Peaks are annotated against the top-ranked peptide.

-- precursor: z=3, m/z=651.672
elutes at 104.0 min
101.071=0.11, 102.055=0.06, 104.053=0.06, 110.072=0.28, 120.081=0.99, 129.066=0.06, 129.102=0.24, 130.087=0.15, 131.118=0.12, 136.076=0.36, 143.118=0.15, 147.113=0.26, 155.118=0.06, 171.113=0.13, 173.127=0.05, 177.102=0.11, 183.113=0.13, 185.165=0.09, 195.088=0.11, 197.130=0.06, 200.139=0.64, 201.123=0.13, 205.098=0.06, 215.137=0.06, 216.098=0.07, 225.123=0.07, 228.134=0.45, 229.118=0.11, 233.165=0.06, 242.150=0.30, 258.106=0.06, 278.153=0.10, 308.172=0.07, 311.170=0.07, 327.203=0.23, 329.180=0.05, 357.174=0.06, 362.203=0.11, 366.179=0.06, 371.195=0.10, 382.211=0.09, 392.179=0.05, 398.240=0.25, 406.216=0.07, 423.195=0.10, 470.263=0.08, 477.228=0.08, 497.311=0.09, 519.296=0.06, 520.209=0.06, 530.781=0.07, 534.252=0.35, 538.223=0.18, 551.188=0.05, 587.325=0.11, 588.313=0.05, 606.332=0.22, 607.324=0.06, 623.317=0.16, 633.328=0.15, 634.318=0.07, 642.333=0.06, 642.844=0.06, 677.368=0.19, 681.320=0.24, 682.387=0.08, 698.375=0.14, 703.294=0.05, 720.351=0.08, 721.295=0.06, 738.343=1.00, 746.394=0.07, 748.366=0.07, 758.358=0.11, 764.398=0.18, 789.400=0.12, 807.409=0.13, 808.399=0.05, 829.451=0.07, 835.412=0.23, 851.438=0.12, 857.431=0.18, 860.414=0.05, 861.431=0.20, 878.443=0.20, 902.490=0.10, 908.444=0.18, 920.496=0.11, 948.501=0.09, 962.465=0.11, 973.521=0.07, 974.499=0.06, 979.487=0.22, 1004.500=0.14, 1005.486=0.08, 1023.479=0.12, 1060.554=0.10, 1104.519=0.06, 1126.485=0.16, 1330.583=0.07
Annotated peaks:
immonium Q	101.071
immonium E	102.055
immonium M	104.053
y(1)-H2O	129.102
y(1)-NH3	130.087
immonium Y	136.076
y(1)	147.113
b(2)-NH3	225.123
b(2)	242.150
y(2)	278.153
internal-LTN-H2O	311.170
internal-LTN	329.180
b(3)	371.195
y(3)	406.216
b(4)	470.263
y(4)	519.296
y(5)-H2O	588.313
y(5)	606.332
y(6)	677.368
b(6)	698.375
y(7)-H2O	746.394
y(7)	764.398
b(7)	861.431
y(8)	878.443
y(9)-NH3	962.465
y(9)	979.487
Best hit: LQEVLDYLTNSASLQMK
Estimated confidence: 0.99
Modified residues: none
Theoretical neutral mass: 1951.9925 Da
Intensity explained: 26%
Backbone bonds with an ion: 14 of 16
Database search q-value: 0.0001
From protein: NEDD8-activating enzyme E1 catalytic subunit (Uba3, Q8C878)
Position in protein: 382-398
Species: Mus musculus
Neutral mass: 1951.994 Da
Probably mixed in: NIVAVGAGFCDGLGFGDNTK/3 at m/z 652.32, with b(2) 228.134, b(3) 327.203, y(3) 362.203, b(4) 398.240, b(5) 497.311, y(5) 534.252, y(6) 681.320, b(8) 682.387, y(7) 738.343, y(9) 908.444, y(10) 1023.479, b(12) 1104.519, y(11) 1126.485, y(13) 1330.583

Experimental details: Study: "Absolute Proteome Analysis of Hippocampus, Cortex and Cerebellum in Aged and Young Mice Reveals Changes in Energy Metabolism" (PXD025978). The sample material stems from Mus musculus. Sample conditions: strain: C57BL/10J; extract: SDS lysate, MED FASP LysC and trypsin digest. Proteolytic enzyme: trypsin. The spectra come from Q Exactive HF, and fragmentation was by HCD.